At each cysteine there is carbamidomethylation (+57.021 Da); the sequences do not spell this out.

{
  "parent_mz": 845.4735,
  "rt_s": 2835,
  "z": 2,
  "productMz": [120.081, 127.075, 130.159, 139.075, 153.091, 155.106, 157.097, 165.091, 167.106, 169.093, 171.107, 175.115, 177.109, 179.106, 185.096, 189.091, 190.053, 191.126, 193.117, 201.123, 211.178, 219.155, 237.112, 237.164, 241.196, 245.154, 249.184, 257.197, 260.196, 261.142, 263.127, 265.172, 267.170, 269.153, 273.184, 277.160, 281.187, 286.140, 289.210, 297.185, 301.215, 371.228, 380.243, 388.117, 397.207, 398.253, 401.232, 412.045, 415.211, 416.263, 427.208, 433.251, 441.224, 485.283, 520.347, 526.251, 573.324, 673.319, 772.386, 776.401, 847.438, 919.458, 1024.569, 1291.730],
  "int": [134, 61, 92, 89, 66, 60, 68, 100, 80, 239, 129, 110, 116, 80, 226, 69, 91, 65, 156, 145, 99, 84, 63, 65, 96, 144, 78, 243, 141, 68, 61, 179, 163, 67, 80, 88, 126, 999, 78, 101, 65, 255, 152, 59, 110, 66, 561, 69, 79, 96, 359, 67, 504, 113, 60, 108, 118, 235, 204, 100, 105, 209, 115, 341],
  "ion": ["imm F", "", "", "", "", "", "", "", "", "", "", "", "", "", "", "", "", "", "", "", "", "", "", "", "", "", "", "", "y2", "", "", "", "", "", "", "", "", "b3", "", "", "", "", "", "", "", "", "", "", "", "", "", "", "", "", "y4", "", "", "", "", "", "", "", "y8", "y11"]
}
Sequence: LGDIPAVEEFVFLKL - good
Calculated mass: 1688.9389 Da | Precursor error: -3.8 ppm | Matched intensity: 19% | Bonds covered: 5 of 14 | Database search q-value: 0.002 | Neutral mass: 1688.932 Da | Stretches of unproven order: L1-D3, P5-V7, E8-V11, F12-L13, K14-L15

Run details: Sample conditions: organism: Physcomitrella patens. Digestion protease: trypsin. The mass spectrometer was Q Exactive.